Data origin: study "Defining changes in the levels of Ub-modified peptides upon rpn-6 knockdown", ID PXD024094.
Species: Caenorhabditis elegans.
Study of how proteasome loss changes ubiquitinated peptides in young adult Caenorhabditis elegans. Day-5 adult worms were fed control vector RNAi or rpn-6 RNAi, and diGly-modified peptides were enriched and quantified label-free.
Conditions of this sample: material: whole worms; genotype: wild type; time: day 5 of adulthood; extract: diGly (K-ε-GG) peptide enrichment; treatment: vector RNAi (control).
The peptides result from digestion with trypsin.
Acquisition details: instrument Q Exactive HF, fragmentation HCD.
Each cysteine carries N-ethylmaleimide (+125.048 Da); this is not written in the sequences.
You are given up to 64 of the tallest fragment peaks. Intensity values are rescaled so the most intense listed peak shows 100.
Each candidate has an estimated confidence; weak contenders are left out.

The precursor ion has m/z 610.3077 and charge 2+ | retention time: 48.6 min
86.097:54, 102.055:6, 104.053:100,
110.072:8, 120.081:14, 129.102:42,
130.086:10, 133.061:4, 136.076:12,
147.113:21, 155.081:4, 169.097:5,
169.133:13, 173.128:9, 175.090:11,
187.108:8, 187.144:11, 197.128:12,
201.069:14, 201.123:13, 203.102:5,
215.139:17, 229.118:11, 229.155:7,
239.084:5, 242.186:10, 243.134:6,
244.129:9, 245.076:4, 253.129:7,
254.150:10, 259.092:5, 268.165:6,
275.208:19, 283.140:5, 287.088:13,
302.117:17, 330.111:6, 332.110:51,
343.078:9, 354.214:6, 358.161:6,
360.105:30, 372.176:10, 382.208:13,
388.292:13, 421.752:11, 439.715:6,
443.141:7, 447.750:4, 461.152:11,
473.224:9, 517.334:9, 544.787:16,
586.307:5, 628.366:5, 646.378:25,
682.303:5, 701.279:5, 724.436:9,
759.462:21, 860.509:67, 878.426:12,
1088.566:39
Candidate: MCTIEELKK [almost certain, 99%]
Elemental formula: C52H90N12O17S2; Precursor error: +1.7 ppm; Intensity explained: 71%; Cleavages seen: 8 of 8; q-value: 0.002; Stretches of unproven order: none
Fragment annotation: imm(L/I) (86.097), imm(E) (102.055), imm(M) (104.053), y1-H2O (129.102), y1-NH3 (130.086), y1 (147.113), int. TI-CO (187.144), int. TI-H2O (197.128), int. TI (215.139), int. LK (242.186), int. IE (243.134), int. EE (259.092), y2 (275.208), int. CT-CO (302.117), int. CT (330.111), a2 (332.110), b2 (360.105), int. IEE (372.176), y3 (388.292), y7-H2O++ (421.752), b3-H2O (443.141), b3 (461.152), int. TIEE (473.224), y4 (517.334), y8++ (544.787), y5-H2O (628.366), y5 (646.378), y6 (759.462), y7 (860.509), y8 (1088.566)